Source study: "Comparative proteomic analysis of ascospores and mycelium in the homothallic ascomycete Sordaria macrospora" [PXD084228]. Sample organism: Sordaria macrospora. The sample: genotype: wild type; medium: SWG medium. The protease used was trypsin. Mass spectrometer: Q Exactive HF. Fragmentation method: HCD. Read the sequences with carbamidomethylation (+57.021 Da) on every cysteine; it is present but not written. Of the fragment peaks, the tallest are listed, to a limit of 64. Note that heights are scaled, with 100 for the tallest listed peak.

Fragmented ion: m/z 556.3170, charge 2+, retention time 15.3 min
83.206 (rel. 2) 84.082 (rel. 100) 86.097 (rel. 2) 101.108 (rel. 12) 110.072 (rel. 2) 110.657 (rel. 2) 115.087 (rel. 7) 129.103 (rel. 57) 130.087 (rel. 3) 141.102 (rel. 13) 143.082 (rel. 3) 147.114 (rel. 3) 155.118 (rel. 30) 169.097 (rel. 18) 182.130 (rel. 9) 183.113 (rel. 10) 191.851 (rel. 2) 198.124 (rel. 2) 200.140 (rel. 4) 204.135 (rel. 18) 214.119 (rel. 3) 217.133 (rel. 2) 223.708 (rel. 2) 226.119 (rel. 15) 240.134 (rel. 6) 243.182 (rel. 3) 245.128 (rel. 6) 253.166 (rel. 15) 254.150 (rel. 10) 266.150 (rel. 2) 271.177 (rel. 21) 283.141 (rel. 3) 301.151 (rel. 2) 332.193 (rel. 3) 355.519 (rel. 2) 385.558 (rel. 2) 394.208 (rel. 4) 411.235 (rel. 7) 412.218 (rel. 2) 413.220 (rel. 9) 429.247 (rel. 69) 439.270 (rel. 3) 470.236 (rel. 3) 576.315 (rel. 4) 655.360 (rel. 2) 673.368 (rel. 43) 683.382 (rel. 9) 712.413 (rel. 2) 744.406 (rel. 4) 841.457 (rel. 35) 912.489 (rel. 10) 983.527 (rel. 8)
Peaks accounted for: 147.114 y1 | 204.135 y2 | 332.193 y3 | 429.247 y4 | 576.315 y5 | 673.368 y6 | 744.406 y7 | 841.457 y8 | 912.489 y9 | 983.527 y10 | 200.140 b2 | 271.177 b3 | 439.270 b5 | 683.382 b7 | 129.103 y1-H2O | 130.087 y1-NH3 | 411.235 y4-H2O | 412.218 y4-NH3 | 182.130 b2-H2O | 183.113 b2-NH3 | 253.166 b3-H2O | 254.150 b3-NH3 | 101.108 a1 | 243.182 a3 | 115.087 int(AA-CO) | 141.102 int(AP-CO) | 143.082 int(AA) | 169.097 int(AP) | 198.124 int(PQ-CO) | 217.133 int(PF-CO) | 226.119 int(PQ) | 240.134 int(AAP) | 245.128 int(PF) | 266.150 int(PAP) | 283.141 int(PQG) | 413.220 int(PAPF) | 84.082 K-NH3 immonium
Peptide: KAAPAPFPQGK
Confidence: very high
Molecular formula: C52H82N14O13 | Mass error: +0.8 ppm | Share of listed intensity explained: 90% | Bond coverage: 10 of 10 | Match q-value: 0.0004 | Species: Sordaria macrospora